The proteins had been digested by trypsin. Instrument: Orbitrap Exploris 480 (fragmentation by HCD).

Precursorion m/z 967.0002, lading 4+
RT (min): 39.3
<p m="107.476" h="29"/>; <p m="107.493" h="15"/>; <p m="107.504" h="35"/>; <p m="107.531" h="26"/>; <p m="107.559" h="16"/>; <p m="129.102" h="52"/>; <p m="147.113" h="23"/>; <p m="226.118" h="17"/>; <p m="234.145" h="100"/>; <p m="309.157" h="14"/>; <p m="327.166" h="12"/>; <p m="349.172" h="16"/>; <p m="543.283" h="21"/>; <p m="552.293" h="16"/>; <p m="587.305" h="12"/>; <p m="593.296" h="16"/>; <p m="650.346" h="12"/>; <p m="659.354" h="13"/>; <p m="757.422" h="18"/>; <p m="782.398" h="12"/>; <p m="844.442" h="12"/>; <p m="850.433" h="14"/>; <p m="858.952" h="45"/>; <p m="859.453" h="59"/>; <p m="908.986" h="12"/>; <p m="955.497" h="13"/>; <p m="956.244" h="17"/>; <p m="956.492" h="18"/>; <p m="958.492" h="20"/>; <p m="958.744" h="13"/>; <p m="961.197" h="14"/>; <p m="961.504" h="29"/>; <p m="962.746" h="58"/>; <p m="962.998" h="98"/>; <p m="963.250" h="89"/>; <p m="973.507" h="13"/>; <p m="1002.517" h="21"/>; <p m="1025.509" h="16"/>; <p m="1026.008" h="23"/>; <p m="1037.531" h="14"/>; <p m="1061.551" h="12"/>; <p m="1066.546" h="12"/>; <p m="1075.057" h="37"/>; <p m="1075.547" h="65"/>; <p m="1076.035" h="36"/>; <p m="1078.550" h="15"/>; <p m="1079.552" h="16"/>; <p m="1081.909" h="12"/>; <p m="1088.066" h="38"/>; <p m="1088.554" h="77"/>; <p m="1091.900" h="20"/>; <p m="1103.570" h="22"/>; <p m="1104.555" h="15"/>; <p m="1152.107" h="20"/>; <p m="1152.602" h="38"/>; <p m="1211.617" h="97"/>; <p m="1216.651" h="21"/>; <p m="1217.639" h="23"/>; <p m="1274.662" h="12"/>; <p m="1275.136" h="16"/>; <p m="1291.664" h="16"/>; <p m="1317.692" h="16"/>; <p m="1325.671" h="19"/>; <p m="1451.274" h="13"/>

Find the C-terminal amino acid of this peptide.
K (lysine).

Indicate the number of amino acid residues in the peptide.
Residues: 35.

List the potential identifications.
SLRAETVSSATLTNMKTEEVPQTVNVITRDLMDSK
Probability: 0.99

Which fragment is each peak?
129.10 y1-H2O; 147.11 y1; 234.15 y2; 309.16 internal PQT-H2O; 327.17 internal PQT; 349.17 y3; 543.28 b11-H2O++; 552.29 b11++; 593.30 y5; 650.35 b13-H2O++; 659.35 b13++; 757.42 b7; 844.44 b8; 850.43 y15-NH3++; 858.95 y15++; 859.45 y15++ 13C; 962.75 precursor-NH3++++; 963.00 precursor-NH3++++ 13C; 963.25 precursor-NH3++++ 13C2; 1002.52 b10; 1025.51 b19++; 1026.01 b19++ 13C; 1037.53 y18++; 1061.55 y9-NH3; 1066.55 b20-NH3++; 1075.06 b20++; 1078.55 y9; 1079.55 y19-NH3++; 1088.07 y19++; 1103.57 b11; 1152.11 y20++; 1152.60 y20++ 13C; 1216.65 b12; 1217.64 y21++; 1274.66 y22++; 1291.66 y11; 1317.69 b13

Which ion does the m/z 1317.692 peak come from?
m/z 1317.692 is b13: the first 13 residues (SLRAETVSSATLT), charge 1+.

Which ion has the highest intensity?
Assignment for m/z 234.145: y2, i.e. the last 2 residues (SK), charge 1+.

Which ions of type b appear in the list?
b7, b8, b10, b11, b12, b13, b19 and b20.

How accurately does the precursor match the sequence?
The mass error is +2.8 ppm, as the calculated m/z is 966.9975.